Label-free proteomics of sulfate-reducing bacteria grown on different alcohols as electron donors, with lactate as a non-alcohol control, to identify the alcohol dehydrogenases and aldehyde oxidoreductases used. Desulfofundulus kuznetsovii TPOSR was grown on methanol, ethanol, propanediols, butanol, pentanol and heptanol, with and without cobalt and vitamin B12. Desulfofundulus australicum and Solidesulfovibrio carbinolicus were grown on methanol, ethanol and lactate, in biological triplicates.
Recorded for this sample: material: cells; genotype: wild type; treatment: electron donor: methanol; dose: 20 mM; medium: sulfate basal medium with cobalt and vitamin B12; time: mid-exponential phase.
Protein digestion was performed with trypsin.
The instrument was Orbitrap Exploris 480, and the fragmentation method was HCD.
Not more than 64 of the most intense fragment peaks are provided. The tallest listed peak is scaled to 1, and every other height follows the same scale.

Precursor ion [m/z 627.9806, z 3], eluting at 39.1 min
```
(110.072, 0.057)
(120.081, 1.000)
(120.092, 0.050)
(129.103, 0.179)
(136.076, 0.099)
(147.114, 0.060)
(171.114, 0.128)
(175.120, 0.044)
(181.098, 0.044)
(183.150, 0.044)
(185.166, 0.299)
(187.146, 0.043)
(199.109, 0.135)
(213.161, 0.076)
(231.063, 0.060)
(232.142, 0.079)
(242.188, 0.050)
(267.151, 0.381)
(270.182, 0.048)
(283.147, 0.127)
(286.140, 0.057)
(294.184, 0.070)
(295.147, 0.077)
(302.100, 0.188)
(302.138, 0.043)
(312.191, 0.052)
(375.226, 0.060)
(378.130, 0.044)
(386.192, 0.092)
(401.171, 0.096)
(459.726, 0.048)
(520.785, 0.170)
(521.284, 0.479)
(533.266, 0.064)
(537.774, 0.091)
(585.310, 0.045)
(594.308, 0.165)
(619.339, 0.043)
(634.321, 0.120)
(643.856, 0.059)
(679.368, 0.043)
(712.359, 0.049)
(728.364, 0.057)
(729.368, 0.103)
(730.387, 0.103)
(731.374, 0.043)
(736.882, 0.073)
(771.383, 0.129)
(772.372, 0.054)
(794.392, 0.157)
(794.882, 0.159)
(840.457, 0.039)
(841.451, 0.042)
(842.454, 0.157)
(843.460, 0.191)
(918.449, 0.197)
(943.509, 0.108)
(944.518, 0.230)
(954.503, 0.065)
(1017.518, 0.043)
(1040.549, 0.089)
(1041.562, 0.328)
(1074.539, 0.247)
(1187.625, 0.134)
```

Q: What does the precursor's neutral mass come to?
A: 1880.920 Da, found by subtracting 1.00728 from the m/z and multiplying the difference by 3.

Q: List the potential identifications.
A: FFDDAVLGVFHTTAEGR
Reliability: 99%

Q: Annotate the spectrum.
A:
175.120	y1
232.142	y2
181.098	y3++
533.266	y5
634.321	y6
771.383	y7
386.192	y7++
918.449	y8
459.726	y8++
1017.518	y9
1074.539	y10
537.774	y10++
1187.625	y11
594.308	y11++
643.856	y12++
679.368	y13++
736.882	y14++
794.392	y15++
295.147	b2
585.310	y11-H2O++
728.364	y14-NH3++
267.151	a2
171.114	int(AV)
185.166	int(VL-CO)
213.161	int(VL)
231.063	int(DD)
270.182	int(VLG)
286.140	int(DAV)
302.100	int(DDA)
302.138	int(TAE)
378.130	int(FDD)
401.171	int(DDAV)
110.072	H immonium
120.081	F immonium

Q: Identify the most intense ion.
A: Ion F immonium is the peak at m/z 120.081: the immonium ion of phenylalanine.

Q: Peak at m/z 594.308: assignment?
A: m/z 594.308 is labelled y11++, which refers to the last 11 residues (LGVFHTTAEGR), charge 2+.

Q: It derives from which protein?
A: histidine kinase (C3Y92_18755, A0A4P6HPX3, Solidesulfovibrio carbinolicus), residues 491 to 507.